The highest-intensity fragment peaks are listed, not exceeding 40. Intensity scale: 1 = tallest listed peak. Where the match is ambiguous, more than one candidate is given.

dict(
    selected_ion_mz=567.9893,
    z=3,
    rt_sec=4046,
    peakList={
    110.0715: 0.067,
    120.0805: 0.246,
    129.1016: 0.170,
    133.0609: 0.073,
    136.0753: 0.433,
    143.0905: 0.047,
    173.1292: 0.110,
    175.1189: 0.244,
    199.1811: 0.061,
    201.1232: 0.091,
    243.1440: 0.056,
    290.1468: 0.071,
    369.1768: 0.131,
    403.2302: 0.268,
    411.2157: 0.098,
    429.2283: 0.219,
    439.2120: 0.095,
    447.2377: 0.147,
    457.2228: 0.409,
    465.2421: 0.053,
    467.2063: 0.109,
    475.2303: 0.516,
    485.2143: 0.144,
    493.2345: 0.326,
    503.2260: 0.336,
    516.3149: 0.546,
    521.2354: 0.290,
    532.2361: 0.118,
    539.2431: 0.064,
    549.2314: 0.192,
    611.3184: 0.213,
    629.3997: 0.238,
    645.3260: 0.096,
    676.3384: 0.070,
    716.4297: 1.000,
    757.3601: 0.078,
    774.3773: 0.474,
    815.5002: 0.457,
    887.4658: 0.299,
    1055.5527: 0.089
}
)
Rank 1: NKPGVDYLVSLIIDR
Match confidence: 0.99
Molecular formula: C77H128N20O23; Theoretical neutral mass: 1700.9461 Da; Mass error: -0.0 ppm; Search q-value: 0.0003; Order not fixed by the main ion series: N1-K2, P3-D6
Matched peaks:
imm Y	136.0753
SL-CO internal	173.1292
y1	175.1189
SL internal	201.1232
b2	243.1440
y2	290.1468
PGVD internal	369.1768
y3	403.2302
y4	516.3149
b6	611.3184
y5	629.3997
PGVDYL internal	645.3260
y6	716.4297
b7-NH3	757.3601
b7	774.3773
y7	815.5002
b8	887.4658
b10-H2O	1055.5527

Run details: Peptides were generated by digestion with trypsin.